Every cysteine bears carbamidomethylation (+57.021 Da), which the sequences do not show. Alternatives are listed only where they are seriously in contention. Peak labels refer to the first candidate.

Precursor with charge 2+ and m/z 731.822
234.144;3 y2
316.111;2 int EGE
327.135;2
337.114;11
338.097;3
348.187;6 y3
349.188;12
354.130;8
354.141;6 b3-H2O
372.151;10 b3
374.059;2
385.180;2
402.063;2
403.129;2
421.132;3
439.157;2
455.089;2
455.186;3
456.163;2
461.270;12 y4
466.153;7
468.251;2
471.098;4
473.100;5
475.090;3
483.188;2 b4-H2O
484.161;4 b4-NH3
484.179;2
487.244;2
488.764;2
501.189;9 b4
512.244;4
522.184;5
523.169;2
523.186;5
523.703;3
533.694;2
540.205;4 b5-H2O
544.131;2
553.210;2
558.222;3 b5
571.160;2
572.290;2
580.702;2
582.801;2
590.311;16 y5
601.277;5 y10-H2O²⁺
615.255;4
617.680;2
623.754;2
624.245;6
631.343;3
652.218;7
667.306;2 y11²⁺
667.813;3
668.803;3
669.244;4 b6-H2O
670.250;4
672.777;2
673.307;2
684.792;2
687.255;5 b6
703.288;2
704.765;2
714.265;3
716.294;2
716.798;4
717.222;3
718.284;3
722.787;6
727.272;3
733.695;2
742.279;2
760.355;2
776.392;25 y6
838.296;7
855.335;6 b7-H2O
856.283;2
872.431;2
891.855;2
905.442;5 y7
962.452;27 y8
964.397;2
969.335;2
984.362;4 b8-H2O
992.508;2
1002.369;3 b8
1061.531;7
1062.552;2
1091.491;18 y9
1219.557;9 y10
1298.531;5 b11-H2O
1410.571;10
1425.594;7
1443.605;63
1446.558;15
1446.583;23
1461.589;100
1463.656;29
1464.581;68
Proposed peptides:
- ENQEGEWEINSK | 99%
Modified residues: none
Elemental formula: C61H91N17O25
Calculated monoisotopic mass: 1461.6372 Da
Explained intensity: 27%
Bond coverage: 10 of 11
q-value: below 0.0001
Source protein: Leucine--tRNA ligase (leuS, B2UM29)
Taxon: Akkermansia muciniphila
Order taken from the database: S11-K12

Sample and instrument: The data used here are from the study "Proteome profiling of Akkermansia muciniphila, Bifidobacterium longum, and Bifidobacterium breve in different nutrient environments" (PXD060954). The biological material was derived from Akkermansia muciniphila ATCC BAA-835. The sample: strain: ATCC BAA-835; treatment: monoculture; medium: BHI base medium; material: cell pellet; time: 24 h. Protease used: trypsin. Measured on timsTOF Pro.